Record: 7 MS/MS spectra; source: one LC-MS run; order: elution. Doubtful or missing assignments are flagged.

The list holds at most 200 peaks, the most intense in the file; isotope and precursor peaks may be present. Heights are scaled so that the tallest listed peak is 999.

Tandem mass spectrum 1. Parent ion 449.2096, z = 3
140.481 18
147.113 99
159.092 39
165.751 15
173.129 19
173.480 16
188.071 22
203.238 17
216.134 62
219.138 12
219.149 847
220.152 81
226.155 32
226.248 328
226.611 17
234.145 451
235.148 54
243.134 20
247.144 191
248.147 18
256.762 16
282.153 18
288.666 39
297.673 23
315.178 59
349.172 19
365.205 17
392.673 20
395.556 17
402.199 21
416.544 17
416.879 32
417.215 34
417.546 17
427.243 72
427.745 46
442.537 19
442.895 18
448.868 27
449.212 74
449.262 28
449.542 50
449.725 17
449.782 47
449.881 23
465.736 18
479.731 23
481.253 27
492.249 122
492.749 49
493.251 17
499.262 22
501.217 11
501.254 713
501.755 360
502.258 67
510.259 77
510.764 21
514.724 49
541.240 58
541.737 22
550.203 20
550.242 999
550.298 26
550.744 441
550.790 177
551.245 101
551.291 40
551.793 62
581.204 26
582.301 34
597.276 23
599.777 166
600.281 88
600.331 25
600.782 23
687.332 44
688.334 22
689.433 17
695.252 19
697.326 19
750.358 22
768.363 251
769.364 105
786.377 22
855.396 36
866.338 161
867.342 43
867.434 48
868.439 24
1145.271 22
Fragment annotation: 147.113 y(1) +K; 234.145 y(2) +S; 349.172 y(3) +D; 514.724 y(9)^2; 550.242 y(10)^2 +A; 599.777 y(11)^2 +V; 247.144 b(2) +FV; 216.134 y(2)-H2O; 402.199 y(4)-H2O; 687.332 y(7)-H3PO4; 465.736 y(9)-H3PO4^2; 501.254 y(10)-H3PO4^2; 541.240 y(10)-H2O^2; 550.790 y(11)-H3PO4^2; 219.149 a(2); 449.212 p^3; 315.178 int ASR; 220.152 a(2) isotope; 235.148 y(2) isotope; 248.147 b(2) isotope; 449.542 p^3 isotope; 449.881 p^3 2nd isotope; 501.755 y(10)-H3PO4^2 isotope; 502.258 y(10)-H3PO4^2 2nd isotope; 541.737 y(10)-H2O^2 isotope; 550.744 y(10)^2 isotope; 551.245 y(10)^2 2nd isotope; 551.291 y(11)-H3PO4^2 isotope; 600.281 y(11)^2 isotope; 600.782 y(11)^2 2nd isotope; 688.334 y(7)-H3PO4 isotope
Best hit: FVASRPS[Phospho]TADSK
Confidence: possible, 50%
Other possibilities: FVASRPST[Phospho]ADSK - unlikely, 20%; FVAS[Phospho]RPSTADSK - unlikely, 20%

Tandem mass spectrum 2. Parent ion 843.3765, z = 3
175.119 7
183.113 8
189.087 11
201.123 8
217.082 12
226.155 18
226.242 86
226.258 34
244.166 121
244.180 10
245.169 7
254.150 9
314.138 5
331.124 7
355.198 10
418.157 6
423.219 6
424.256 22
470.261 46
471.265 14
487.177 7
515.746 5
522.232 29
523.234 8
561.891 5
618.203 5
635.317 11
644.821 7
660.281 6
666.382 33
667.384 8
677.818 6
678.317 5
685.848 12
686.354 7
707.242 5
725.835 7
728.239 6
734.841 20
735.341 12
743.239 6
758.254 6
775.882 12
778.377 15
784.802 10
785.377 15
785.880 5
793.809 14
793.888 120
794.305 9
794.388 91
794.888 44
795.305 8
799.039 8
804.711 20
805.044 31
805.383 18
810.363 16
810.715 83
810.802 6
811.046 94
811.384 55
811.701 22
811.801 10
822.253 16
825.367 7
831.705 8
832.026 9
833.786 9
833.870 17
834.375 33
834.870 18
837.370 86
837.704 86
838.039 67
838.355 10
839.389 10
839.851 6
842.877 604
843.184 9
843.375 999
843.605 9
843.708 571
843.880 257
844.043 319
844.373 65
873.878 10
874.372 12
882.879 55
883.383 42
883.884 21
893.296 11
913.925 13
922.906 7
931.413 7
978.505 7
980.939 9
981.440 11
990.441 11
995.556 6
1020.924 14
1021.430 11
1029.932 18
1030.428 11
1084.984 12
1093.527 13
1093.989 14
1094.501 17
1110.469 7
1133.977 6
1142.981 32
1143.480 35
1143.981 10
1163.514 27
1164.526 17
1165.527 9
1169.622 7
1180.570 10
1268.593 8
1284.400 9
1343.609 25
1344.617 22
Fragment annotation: 244.166 y(2) +PK; 470.261 y(4) +PE; 666.382 y(6) +PV; 644.821 y(11)^2; 913.925 y(16)^2; 217.082 b(2) +ES; 1029.932 b(19)^2; 1142.981 b(21)^2 +PE; 226.155 y(2)-H2O; 355.198 y(3)-H2O; 882.879 b(17)-H3PO4^2; 931.413 b(18)-H3PO4^2; 980.939 b(19)-H3PO4^2; 1020.924 b(19)-H2O^2; 1093.989 b(21)-H3PO4^2; 1133.977 b(21)-H2O^2; 189.087 a(2); 810.715 p-H3PO4^3; 837.370 p-H2O^3; 843.375 p^3; 245.169 y(2) isotope; 471.265 y(4) isotope; 667.384 y(6) isotope; 811.046 p-H3PO4^3 isotope; 811.384 p-H3PO4^3 2nd isotope; 837.704 p-H2O^3 isotope; 838.039 p-H2O^3 2nd isotope; 843.708 p^3 isotope; 844.043 p^3 2nd isotope; 844.373 p^3 3rd isotope; 883.383 b(17)-H3PO4^2 isotope; 883.884 b(17)-H3PO4^2 2nd isotope; 981.440 b(19)-H3PO4^2 isotope; 1021.430 b(19)-H2O^2 isotope; 1030.428 b(19)^2 isotope; 1143.480 b(21)^2 isotope; 1143.981 b(21)^2 2nd isotope
Best hit: ESSSSSHSQHGEDRVAT[Phospho]PVPEPK
Confidence: likely, 65%
Other possibilities: ESSSSSHS[Phospho]QHGEDRVATPVPEPK - unlikely, 5%

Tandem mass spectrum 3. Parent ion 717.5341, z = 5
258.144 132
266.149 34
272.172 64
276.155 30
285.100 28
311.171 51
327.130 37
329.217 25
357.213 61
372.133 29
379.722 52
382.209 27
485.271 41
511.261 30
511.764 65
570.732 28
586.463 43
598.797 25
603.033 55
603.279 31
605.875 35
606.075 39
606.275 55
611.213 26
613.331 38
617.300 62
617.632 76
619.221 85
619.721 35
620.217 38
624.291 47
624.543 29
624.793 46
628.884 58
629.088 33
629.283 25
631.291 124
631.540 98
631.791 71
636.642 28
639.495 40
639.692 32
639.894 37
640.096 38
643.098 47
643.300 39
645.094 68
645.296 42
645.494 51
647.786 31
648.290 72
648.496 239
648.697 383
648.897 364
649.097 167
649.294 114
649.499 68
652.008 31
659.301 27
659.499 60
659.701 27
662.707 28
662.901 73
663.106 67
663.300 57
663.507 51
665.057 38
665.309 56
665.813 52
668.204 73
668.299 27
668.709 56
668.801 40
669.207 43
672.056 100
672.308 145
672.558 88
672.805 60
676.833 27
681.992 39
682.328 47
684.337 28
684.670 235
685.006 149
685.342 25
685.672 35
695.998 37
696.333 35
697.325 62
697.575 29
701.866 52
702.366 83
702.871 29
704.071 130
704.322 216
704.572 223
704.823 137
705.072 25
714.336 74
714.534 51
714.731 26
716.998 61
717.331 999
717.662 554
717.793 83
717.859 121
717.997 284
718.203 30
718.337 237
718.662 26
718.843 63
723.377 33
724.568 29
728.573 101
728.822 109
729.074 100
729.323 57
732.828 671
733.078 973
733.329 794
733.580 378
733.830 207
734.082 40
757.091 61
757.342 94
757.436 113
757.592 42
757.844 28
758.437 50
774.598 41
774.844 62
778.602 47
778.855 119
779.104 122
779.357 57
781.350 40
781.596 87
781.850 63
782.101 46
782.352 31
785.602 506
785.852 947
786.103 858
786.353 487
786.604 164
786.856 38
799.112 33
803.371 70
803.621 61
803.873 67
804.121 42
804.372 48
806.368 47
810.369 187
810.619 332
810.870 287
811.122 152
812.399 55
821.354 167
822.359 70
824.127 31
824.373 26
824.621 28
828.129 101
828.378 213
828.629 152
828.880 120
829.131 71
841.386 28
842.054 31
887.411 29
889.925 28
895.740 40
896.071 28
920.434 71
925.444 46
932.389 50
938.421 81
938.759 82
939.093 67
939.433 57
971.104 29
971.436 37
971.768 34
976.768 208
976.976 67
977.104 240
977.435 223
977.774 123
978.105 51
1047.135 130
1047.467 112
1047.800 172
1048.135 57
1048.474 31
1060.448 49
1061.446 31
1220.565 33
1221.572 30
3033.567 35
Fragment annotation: no ion series assigned
Best hit: no confident match

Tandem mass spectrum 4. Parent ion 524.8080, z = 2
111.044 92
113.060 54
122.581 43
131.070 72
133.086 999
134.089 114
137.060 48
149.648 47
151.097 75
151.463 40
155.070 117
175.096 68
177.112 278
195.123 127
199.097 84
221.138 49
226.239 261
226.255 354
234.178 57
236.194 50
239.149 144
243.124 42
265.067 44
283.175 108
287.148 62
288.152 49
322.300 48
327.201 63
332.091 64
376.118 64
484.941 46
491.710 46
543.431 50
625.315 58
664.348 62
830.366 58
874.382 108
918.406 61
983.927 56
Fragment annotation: no ion series assigned
Best hit: not identified

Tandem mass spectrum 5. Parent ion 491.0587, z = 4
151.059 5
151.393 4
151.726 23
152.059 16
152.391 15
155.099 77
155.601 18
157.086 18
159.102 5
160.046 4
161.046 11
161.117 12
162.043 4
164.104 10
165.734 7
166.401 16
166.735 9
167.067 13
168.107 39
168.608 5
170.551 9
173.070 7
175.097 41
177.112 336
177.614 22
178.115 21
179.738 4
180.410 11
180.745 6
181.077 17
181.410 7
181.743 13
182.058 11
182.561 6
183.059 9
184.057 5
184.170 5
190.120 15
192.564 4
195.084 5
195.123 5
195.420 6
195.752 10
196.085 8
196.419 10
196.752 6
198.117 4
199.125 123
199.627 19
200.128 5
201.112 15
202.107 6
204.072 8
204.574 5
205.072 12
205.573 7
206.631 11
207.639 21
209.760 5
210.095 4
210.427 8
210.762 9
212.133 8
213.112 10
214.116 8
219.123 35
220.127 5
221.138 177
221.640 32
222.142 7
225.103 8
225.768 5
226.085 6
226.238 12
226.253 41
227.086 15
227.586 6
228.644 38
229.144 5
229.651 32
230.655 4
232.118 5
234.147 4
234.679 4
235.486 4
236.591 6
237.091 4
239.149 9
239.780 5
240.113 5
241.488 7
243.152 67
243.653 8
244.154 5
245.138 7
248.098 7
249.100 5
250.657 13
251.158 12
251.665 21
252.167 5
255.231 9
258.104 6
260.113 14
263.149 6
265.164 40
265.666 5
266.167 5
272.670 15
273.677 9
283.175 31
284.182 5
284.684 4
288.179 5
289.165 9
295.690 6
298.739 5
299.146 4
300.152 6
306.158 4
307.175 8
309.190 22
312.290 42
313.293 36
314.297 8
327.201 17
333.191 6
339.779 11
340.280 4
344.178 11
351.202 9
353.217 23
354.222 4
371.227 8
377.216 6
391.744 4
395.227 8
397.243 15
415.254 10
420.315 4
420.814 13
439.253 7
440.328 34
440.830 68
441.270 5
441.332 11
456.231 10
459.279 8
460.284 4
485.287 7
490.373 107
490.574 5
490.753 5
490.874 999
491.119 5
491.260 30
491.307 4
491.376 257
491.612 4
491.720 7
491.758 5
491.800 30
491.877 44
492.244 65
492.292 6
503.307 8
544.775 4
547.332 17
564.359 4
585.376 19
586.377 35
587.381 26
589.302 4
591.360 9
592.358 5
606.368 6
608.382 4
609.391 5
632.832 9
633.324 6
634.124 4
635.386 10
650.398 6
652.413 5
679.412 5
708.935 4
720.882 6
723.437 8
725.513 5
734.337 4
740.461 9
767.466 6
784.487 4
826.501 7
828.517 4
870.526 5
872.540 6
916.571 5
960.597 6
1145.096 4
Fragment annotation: no ion series assigned
Best hit: unidentified

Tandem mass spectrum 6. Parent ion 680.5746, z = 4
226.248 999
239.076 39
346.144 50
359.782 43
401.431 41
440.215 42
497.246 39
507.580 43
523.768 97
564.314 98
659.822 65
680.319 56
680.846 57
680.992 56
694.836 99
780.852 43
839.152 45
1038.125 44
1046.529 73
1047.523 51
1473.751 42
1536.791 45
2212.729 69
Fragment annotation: no ion series assigned
Best hit: no reliable match

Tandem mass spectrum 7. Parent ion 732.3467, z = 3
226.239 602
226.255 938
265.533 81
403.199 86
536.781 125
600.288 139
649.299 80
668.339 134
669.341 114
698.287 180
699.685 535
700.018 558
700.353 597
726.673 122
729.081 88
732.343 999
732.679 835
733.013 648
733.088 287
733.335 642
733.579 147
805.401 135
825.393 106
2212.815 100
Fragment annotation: no ion series assigned
Best hit: no peptide assigned

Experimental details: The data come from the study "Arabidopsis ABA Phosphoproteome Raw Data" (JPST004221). Material from Arabidopsis thaliana was analysed. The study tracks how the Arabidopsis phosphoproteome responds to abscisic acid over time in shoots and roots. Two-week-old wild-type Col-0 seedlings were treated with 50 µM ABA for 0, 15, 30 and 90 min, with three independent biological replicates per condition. Conditions of this sample: strain: Col-0; genotype: wild type; material: root; treatment: abscisic acid (ABA); dose: 50 µM; time: 0 min; extract: phosphopeptide enrichment (HAMMOC). The peptides result from digestion with trypsin. These are HCD spectra acquired on Q Exactive.